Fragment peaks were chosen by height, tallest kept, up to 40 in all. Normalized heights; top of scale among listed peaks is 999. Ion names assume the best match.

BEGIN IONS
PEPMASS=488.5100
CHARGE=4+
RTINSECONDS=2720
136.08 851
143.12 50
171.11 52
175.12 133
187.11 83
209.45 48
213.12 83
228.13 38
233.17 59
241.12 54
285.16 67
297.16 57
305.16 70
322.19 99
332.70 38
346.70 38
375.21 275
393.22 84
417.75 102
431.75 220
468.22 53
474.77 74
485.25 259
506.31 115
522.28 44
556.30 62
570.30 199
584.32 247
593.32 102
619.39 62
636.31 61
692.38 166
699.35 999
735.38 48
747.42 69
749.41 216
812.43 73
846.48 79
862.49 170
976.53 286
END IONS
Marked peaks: immonium Y 136.08, int(AV-CO) 143.12, int(AV) 171.11, y1 175.12, int(LN) 228.13, int(GLN) 285.16, b5^2 297.16, y2-NH3 305.16, y2 322.19, b6^2 346.70, b7^2 375.21, b8^2 431.75, y3-NH3 468.22, y3 485.25, b4 522.28, b10^2 570.30, y4 584.32, b5 593.32, b6 692.38, y5 699.35, b7 749.41, y6 812.43, b8 862.49, b9 976.53
Best hit: VRHEAVGLNYIDVYFR (prob. 0.99)
Chemical formula: C90H135N25O24 | Theoretical neutral mass: 1950.0112 Da | Mass error: -0.1 ppm | Intensity explained: 81% | Bonds covered: 12 of 15 | Protein: Quinone oxidoreductase (H16_A0933, Q0KD42) | Residues: 33-48 | Organism: Cupriavidus necator | Residues the ladder does not order: V1-E4
Probably co-isolated: IAHPLTGGVILFAR/3 at m/z 488.96, with y3 393.22, y4 506.31, y5 619.39, b8 747.42, b9 846.48

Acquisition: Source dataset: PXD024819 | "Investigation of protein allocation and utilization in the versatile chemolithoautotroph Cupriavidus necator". The biological material was derived from Cupriavidus necator H16. The sample: strain: H16 (DSM 428); genome: GCA_000009285.2; material: whole cells; setting: chemostat steady state; medium: minimal medium, ammonium limitation (fructose carbon source); dilution rate: 0.25 per hour. The digesting enzyme was trypsin. Data were collected with HCD fragmentation on Q Exactive HF.